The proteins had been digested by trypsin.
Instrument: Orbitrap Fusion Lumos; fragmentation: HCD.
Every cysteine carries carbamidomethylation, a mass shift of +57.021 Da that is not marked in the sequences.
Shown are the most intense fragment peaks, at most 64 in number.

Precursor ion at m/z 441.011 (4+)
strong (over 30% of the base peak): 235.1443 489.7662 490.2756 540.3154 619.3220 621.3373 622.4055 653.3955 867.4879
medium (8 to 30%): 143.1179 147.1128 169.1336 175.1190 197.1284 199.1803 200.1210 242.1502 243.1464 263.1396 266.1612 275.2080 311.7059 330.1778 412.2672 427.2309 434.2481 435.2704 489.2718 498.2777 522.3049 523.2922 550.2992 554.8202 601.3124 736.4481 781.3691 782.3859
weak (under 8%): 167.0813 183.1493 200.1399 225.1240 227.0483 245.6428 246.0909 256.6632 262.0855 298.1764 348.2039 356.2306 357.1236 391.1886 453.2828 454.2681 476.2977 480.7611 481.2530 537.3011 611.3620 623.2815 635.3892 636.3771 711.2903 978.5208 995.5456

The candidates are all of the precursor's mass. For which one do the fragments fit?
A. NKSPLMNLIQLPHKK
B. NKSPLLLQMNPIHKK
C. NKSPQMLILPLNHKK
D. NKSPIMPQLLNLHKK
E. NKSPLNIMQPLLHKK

Option: B; peptide: NKSPLLLQMNPIHKK. b and y ions matched: 10 for A, 17 for B, 7 for C, 8 for D and 8 for E.

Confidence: very high
Fragment assignments: 147.11 is y1 | 242.15 is internal LQ | 243.15 is b2 | 246.09 is internal MN | 266.16 is internal HK | 275.21 is y2 | 298.18 is internal SPL | 311.71 is y5++ | 330.18 is b3 | 348.20 is internal PIH | 412.27 is y3 | 427.23 is b4 | 434.25 is y7++ | 476.30 is internal PIHK | 489.77 is y8-NH3++ | 498.28 is y8++ | 522.30 is b5-H2O | 523.29 is b5-NH3 | 540.32 is b5 | 554.82 is y9++ | 611.36 is y10++ | 622.41 is y5 | 635.39 is b6-H2O | 636.38 is b6-NH3 | 653.40 is b6 | 736.45 is y6 | 867.49 is y7 | 978.52 is y8-NH3 | 995.55 is y8